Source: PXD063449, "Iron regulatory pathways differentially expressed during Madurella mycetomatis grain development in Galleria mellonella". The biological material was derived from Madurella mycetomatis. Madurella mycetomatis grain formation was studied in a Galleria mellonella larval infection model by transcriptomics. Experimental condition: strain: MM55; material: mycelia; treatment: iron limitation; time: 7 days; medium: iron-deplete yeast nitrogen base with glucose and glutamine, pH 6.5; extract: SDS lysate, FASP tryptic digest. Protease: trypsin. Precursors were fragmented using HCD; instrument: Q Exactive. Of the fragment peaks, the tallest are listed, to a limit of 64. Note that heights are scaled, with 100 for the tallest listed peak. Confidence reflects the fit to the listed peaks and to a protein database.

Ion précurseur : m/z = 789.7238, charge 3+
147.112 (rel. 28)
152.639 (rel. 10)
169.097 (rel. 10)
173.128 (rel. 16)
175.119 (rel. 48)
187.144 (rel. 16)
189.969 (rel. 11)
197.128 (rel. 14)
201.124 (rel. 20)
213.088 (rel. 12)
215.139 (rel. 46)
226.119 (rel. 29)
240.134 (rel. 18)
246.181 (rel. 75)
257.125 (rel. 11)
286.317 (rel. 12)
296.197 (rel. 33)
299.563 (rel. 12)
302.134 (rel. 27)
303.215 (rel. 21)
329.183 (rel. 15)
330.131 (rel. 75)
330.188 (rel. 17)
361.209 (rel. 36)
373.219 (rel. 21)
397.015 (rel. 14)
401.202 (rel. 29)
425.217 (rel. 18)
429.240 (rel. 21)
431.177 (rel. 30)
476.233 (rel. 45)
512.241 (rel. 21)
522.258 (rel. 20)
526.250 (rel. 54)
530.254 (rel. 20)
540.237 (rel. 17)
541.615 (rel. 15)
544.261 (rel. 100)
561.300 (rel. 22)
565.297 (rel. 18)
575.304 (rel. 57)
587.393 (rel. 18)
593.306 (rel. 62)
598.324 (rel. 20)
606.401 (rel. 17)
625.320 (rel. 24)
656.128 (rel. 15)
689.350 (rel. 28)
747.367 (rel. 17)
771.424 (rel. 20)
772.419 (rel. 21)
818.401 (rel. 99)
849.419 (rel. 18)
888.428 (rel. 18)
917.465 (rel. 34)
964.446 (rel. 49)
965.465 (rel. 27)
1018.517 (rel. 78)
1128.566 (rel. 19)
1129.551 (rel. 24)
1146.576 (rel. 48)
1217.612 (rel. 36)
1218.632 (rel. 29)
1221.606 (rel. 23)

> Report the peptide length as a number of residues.
The peptide is 23 residues long.

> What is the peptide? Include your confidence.
[Gln->pyro-Glu]-QNKPAAPGASSSAAQTVEQEEKR (very high)

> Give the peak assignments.
  175.119 y1
  226.119 b4 2+
  240.134 int. PAA
  303.215 y2
  329.183 int. QTV
  401.202 b9-NH3 2+
  561.300 y4
  593.306 b6
  689.350 y5
  888.428 b10-NH3
  917.465 y7
  1018.517 y8
  1128.566 y22 2+
  1129.551 y9-NH3
  1146.576 y9
  1217.612 y10

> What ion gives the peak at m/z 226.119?
The peak at m/z 226.119 is assigned to b4 2+, which represents the first 4 residues (QNKP), charge 2+.